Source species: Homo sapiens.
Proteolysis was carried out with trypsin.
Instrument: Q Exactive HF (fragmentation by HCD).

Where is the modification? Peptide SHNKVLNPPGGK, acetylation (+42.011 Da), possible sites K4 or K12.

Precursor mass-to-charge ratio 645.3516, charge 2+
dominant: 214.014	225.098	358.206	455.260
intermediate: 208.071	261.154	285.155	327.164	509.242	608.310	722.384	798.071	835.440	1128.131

The modification sits at K4, so the peptide is SHNK[Acetyl]VLNPPGGK. The ion evidence from y4 at 358.206, y5 at 455.260 and b4 at 509.242 matches a modified K4 and not a modification on K12.

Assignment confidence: 99%
Assigned peaks: 225.098 b2, 261.154 y3, 285.155 y6^2, 358.206 y4, 455.260 y5, 509.242 b4, 608.310 b5, 835.440 b7